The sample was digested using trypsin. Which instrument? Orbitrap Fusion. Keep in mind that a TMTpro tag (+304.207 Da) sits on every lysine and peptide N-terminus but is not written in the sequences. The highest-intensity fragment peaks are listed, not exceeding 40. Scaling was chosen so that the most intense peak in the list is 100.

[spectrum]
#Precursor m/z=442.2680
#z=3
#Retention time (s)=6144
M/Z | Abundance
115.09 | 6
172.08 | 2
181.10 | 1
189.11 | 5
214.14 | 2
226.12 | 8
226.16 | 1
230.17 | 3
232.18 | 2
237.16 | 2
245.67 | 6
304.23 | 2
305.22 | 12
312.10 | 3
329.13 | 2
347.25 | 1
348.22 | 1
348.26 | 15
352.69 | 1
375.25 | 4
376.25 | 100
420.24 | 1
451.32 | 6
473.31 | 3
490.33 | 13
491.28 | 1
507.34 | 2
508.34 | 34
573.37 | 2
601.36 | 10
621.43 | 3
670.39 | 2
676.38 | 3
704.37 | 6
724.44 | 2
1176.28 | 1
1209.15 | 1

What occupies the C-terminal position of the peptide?
K = lysine.

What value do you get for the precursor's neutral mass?
Computed: 1323.782 Da. Method: (m/z − 1.00728) × 3.

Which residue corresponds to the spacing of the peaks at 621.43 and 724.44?
For a gap of 103.01, the match is cysteine (C), with residue mass 103.01.

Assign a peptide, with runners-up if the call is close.
APQCLGK - 99%

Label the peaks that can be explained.
y1 (451.32), y1 2+ (226.16), y2 (508.34), y3 (621.43), y4 (724.44), b1 (376.25), b2 (473.31), b3 (601.36), b4 (704.37), y2-H2O (490.33), a1 (348.26), a3 (573.37), a4 (676.38), PQ internal (226.12), PQC internal (329.13), cleaved tag (305.22)

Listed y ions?
y1, y2, y3 and y4.

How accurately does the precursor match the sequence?
The mass error is -0.6 ppm, as the calculated m/z is 442.2683.

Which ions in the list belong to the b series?
b1, b2, b3 and b4.